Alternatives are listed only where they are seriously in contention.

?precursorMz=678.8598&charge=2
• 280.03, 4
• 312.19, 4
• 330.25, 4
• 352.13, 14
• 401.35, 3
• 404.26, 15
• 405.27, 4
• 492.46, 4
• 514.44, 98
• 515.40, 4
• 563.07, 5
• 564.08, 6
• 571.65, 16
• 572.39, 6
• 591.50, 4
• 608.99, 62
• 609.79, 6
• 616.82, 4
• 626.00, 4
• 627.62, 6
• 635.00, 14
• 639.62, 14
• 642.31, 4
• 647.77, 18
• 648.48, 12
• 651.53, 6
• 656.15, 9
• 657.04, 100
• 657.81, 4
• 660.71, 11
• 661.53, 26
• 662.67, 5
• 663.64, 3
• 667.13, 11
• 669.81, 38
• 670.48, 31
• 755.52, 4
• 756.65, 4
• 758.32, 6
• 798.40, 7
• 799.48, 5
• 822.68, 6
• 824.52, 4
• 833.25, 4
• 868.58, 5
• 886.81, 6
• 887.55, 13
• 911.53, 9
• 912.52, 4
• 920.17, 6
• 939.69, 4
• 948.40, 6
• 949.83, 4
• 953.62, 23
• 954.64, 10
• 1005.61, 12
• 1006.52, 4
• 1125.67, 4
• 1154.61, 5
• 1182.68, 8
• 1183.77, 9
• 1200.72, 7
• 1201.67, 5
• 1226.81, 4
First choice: LTDVIFLETQR plus a sodium ion in place of a proton (+21.982 Da), site not determined
Chance of being right: 90%
Precursor neutral mass: 1355.705 Da
Fragment ions: 404.26 is y3+, 1005.61 is y8+, 352.13 is b3+, 824.52 is b7+, 953.62 is b8+, 1182.68 is b10+, 1125.67 is y9-NH3+, 1154.61 is a10+, 669.81 is precursor-H2O++, 405.27 is y3+ iso1, 954.64 is b8+ iso1, 1006.52 is y8+ iso1

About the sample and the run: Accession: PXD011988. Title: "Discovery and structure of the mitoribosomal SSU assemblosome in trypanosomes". The sample was sourced from Trypanosoma brucei brucei TREU927. Sample details: strain: TREU927; material: affinity-purified mitoribosomal small subunit assembly intermediate. enzyme=trypsin. Spectrometer: LTQ Orbitrap Elite. MS2 resolution: low (0.5 m/z tolerance).